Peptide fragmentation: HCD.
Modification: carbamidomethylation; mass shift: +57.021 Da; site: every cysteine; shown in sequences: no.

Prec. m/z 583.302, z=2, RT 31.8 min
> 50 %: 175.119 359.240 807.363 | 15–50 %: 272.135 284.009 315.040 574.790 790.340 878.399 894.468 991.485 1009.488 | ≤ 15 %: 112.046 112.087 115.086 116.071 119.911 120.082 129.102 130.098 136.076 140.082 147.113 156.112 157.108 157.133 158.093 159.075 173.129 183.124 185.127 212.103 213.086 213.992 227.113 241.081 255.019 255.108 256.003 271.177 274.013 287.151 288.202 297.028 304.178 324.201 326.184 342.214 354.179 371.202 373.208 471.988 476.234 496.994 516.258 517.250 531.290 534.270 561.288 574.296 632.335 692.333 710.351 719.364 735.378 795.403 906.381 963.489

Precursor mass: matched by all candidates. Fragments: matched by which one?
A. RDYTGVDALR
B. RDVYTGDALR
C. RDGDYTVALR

The answer is B.

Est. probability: 0.99
Annotation:
- immonium R-NH3, 112.09
- immonium Y, 136.08
- y1-H2O+, 157.11
- int(AL-CO), 157.13
- y1-NH3+, 158.09
- int(TG), 159.08
- y1+, 175.12
- int(AL), 185.13
- b2-NH3+, 255.11
- y2-NH3+, 271.18
- b2+, 272.14
- y2+, 288.20
- y3-NH3+, 342.21
- b3-NH3+, 354.18
- y3+, 359.24
- b3+, 371.20
- b4-H2O+, 516.26
- y5+, 531.29
- b4+, 534.27
- prec-H2O++, 574.30
- prec-NH3++, 574.79
- y6+, 632.34
- b6+, 692.33
- b7-NH3+, 790.34
- y7+, 795.40
- b7+, 807.36
- b8+, 878.40
- y8+, 894.47
- a9+, 963.49
- b9+, 991.49
- y9+, 1009.49